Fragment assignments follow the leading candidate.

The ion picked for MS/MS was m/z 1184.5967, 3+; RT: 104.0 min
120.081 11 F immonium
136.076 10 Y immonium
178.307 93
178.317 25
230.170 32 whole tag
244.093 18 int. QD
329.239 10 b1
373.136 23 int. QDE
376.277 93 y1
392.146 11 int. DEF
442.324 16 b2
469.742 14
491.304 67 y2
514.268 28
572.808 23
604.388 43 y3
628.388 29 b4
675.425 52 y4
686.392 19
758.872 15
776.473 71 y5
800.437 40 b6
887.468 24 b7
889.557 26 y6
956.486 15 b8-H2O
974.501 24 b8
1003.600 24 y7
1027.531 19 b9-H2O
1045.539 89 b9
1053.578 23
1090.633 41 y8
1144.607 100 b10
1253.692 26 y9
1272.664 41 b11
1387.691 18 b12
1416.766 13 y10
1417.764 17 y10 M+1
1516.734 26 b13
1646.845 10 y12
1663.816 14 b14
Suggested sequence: [TMT6plex]-VLGEGDSSAVQDEFLETEYYSNLTAIDK[TMT6plex] (0.99)
Modifications: a TMT 6/10/11-plex tag on the N-terminus and a TMT 6/10/11-plex tag on K28
Precursor mass error: +2.1 ppm
Explained intensity: 81%
Observed mass: 3550.768 Da

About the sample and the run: The analysed material came from Arabidopsis thaliana. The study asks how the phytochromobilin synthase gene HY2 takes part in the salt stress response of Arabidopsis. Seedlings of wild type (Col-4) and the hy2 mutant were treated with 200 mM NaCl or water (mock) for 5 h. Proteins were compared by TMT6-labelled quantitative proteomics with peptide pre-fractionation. Sample conditions: strain: Col-4; material: seedlings; genotype: wild type; medium: half-strength Murashige and Skoog, 1% sucrose, agar; fraction: 5. Digested with trypsin. Mass spectrometer: Orbitrap Fusion Lumos. Fragmentation method: HCD.